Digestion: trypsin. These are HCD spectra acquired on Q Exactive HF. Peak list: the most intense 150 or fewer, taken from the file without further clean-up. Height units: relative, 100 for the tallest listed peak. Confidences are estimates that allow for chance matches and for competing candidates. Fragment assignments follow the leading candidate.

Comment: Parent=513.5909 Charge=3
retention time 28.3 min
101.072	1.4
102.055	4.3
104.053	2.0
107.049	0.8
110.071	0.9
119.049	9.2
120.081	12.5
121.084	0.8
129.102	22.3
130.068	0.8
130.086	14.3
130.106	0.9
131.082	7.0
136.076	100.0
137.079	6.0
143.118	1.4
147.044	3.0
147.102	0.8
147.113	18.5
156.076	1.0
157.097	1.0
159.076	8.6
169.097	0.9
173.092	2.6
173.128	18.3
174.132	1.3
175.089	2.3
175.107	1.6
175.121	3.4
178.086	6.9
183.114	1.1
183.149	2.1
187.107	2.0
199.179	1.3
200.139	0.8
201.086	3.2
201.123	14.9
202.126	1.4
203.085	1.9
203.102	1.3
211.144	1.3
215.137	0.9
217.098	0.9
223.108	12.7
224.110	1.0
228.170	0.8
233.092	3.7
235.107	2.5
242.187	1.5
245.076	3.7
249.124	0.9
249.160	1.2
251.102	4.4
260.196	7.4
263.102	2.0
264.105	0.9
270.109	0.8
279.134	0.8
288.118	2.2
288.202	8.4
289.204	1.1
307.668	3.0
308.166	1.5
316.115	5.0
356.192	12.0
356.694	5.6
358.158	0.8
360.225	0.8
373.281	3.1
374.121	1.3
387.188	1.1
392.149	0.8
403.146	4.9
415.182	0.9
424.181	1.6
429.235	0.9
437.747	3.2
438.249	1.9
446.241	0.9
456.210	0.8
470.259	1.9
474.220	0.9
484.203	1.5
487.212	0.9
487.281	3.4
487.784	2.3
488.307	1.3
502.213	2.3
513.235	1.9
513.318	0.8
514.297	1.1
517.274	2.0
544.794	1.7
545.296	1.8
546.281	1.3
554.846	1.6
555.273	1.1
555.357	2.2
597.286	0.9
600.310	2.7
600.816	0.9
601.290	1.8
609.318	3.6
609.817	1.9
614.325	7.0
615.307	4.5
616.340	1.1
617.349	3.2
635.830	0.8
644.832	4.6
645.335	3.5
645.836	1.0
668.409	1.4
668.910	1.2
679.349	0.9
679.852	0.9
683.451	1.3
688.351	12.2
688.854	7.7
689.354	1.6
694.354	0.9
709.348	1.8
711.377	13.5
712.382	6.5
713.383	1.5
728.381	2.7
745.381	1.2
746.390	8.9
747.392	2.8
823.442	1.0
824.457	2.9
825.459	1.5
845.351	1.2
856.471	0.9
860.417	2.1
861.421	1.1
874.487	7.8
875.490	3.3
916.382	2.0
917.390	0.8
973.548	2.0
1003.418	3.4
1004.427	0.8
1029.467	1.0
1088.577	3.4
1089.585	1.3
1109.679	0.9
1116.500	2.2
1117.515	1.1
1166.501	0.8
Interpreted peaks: y1+ at 147.113, y2+ at 260.196, y3+ at 373.281, y4+ at 488.307, y5+ at 617.349, y6+ at 746.390, y7+ at 874.487, y7++ at 437.747, y8+ at 973.548, y8++ at 487.281, y9+ at 1088.577, y9++ at 544.794, y10++ at 609.318, y11++ at 644.832, y12++ at 688.351, b2+ at 251.102, y1-H2O+ at 129.102, y1-NH3+ at 130.086, y2-H2O+ at 242.187, y6-H2O+ at 728.381, y7-H2O+ at 856.471, y7-NH3++ at 429.235, y10-H2O++ at 600.310, y11-H2O++ at 635.830, y12-H2O++ at 679.349, b2-H2O+ at 233.092, a2+ at 223.108, internal SA-CO at 131.082, internal SA at 159.076, internal AE-CO at 173.092, internal AE at 201.086, internal VK at 228.170, internal ED at 245.076, internal SAE-H2O at 270.109, internal SAE at 288.118, internal AED at 316.115, internal EDI at 358.158, internal EED at 374.121, internal KEE at 387.188, internal SAED at 403.146, internal AEDV at 415.182, internal KEED at 502.213, imm(E) at 102.055, imm(Y) at 136.076, y1-H2O+ isotope at 130.106, imm(Y) isotope at 137.079, a2+ isotope at 224.110, y7++ isotope at 438.249, y8++ isotope at 487.784, y9++ isotope at 545.296, y10-H2O++ isotope at 600.816, y10++ isotope at 609.817, y11++ isotope at 645.335, y11++ 2nd isotope at 645.836, y12-H2O++ isotope at 679.852, y12++ isotope at 688.854, y12++ 2nd isotope at 689.354, y6+ isotope at 747.392, y7+ isotope at 875.490, y9+ isotope at 1089.585
Likeliest peptide: YSAEDVKEEDILK (secure)
PTMs: none
Formula: C67H107N15O26
Error: -0.2 ppm
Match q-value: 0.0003
Order taken from the database: none